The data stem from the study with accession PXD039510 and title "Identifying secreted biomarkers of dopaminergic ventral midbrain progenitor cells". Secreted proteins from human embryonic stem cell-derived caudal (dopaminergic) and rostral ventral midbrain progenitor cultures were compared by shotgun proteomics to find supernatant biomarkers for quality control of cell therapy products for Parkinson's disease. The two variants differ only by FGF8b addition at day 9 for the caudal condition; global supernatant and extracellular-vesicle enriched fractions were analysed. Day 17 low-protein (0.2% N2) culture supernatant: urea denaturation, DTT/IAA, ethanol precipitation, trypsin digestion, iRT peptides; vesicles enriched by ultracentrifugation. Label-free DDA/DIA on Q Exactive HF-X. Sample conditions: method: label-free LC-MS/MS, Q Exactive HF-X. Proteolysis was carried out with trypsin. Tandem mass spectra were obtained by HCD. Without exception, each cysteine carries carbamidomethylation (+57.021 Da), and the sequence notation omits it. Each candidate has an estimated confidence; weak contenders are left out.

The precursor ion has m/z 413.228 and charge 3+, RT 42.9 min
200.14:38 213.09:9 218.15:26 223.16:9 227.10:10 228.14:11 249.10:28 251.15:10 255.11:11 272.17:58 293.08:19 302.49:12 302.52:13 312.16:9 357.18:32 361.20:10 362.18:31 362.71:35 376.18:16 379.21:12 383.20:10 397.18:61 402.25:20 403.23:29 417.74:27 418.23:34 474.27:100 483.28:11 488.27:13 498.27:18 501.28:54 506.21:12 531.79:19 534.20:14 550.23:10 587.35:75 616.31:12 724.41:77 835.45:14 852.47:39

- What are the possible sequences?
  GTNIQHIALDR (0.99)

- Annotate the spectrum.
  y4	474.27
y6	724.41
y5	587.35
y7	852.47
int. NI-CO	200.14
y6++	362.71
b8++	418.23
y3	403.23
y7-H2O++	417.74
y9-NH3++	531.79
b8	835.45
int. IQH	379.21
y8++	483.28
int. NI	228.14
b3-H2O	255.11
int. HI	251.15
int. HI-CO	223.16

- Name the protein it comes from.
  FRAS1-related extracellular matrix protein 2 (FREM2, Q5SZK8), residues 3072 to 3082.

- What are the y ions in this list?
  y3, y4, y5, y6, y7 and y8.